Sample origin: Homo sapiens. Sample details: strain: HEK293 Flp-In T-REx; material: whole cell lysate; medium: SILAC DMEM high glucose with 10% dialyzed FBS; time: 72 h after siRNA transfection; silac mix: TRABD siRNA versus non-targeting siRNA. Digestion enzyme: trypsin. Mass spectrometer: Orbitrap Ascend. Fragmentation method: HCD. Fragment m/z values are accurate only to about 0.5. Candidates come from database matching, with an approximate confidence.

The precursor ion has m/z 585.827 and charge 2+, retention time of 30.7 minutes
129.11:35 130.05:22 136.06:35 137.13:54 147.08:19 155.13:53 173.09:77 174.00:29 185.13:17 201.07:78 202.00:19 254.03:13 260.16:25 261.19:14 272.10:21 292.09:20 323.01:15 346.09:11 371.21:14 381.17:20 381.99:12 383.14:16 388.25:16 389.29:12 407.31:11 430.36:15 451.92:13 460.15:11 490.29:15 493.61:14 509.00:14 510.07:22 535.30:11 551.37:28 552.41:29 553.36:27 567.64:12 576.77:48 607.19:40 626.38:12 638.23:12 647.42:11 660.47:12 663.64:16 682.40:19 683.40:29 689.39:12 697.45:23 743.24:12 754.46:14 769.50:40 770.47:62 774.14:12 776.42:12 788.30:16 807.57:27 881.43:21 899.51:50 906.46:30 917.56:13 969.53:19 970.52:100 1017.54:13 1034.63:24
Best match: K[Label:13C(6)15N(2)]QVFDQYVK[Label:13C(6)15N(2)], probability 0.99
Share of listed intensity explained: 26%
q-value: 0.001
Protein match: Transcription elongation regulator 1 (TCERG1, O14776)
Ions assigned: 136.06 -> Imm-Y, 137.13 -> y1-H2O+, 155.13 -> y1+, 254.03 -> y2+, 509.00 -> b8++ or y8-H2O++, 576.77 -> p-H2O++, 626.38 -> b5+, 660.47 -> y5+, 754.46 -> b6+, 807.57 -> y6+, 899.51 -> b7-H2O+, 906.46 -> y7+, 917.56 -> b7+, 1017.54 -> y8-NH3+, 1034.63 -> y8+